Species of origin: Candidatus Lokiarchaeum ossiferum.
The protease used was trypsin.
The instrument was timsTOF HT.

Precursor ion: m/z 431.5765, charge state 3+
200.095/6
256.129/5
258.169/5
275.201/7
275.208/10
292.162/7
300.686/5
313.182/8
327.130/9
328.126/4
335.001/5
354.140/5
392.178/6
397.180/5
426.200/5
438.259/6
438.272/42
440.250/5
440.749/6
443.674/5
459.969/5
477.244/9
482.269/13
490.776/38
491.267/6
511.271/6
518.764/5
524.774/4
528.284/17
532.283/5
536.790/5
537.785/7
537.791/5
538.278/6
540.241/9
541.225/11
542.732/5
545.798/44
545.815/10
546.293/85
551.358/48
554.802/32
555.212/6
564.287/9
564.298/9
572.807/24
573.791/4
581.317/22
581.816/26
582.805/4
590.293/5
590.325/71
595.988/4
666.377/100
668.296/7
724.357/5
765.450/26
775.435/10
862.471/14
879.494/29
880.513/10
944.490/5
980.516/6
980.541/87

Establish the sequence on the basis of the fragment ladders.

The precursor has m/z 431.5765 and charge 3+, which gives a neutral mass of 1291.708 Da.

y series, C-terminal end first, starting from the mass of water plus a proton (19.018):
y2 275.208: +256.190 = tentatively K + K
y3 438.272: +163.064 = Y
y4 551.358: +113.086 = L/I
y5 666.377: +115.019 = D
y6 765.450: +99.073 = V
y7 879.494: +114.044 = N
y8 980.541: +101.047 = T
Subtracting the last y ion from MH+: 312.17 = a stretch of undetermined residues

From a start of one proton (1.007), the b ions read from the N-terminal end:
b 313.182: +312.175 = a stretch of undetermined residues
b 528.284: +215.102 = a gap consistent with N + T, or Q + S

That gives [312.175 Da]TNVDLY[256.190 Da]; these steps do not settle the rest. Each L may be isoleucine.

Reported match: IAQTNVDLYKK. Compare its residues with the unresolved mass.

The gap of 312.175 is IAQ, calculated 312.180.
The gap of 256.190 is KK, calculated 256.190.
Peptide mass: 1291.714 Da (calculated).

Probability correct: 99%
Identified fragments:
ion	m/z
y2	275.208
y3	438.272
y4	551.358
y5	666.377
y6	765.450
y7	879.494
y7²⁺	440.250
y8	980.541
y8²⁺	490.776
y9²⁺	554.802
y10²⁺	590.325
b3	313.182
b5	528.284
y7-NH3	862.471
y8-NH3²⁺	482.269
y9-H2O²⁺	545.798
y9-NH3²⁺	546.293
y10-H2O²⁺	581.317
y10-NH3²⁺	581.816
b7-H2O	724.357
DLY internal	392.178